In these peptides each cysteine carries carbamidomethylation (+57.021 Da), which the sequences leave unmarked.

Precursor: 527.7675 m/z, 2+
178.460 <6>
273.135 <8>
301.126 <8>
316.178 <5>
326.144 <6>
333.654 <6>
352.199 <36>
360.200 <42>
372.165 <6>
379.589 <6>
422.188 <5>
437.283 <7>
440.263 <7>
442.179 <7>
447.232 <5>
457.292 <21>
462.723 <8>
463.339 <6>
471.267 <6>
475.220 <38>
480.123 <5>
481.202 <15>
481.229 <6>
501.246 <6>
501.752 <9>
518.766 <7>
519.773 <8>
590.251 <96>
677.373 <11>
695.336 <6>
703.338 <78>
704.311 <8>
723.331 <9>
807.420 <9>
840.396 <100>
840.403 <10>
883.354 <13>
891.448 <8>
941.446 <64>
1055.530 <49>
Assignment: LTHIDDQGR
Confidence in the match: very strong
PTMs: none; Elemental formula: C43H71N15O16; Calculated mass: 1053.5203 Da; Precursor mass error: +0.1 ppm; Intensity explained: 64%; Backbone bonds with an ion: 6 of 8; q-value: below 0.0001; From protein: Cyclic pyranopterin monophosphate synthase (moaC, B8GWX1); Protein positions: 4-12; Protein's organism: Caulobacter vibrioides; Measured neutral mass: 1053.520 Da
Labelled peaks: y3 +QGR 360.200, y4 +D 475.220, y5 +D 590.251, y6 +I 703.338, y7 +H 840.396, y8 +T 941.446, b3 +LTH 352.199, b6 +IDD 695.336, precursor-H2O^2+ 518.766, internal-HIDD 481.202

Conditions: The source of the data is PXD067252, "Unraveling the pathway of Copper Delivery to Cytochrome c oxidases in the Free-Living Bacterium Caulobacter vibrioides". Derived from Caulobacter vibrioides NA1000. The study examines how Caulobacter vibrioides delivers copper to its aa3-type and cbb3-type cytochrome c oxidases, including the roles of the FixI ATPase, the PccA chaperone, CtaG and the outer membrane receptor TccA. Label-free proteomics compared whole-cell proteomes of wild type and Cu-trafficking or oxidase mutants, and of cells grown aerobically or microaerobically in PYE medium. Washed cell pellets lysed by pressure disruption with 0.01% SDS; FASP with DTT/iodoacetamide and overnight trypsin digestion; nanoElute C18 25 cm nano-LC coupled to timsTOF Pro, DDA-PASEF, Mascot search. Digestion: trypsin. The mass spectrometer was timsTOF Pro.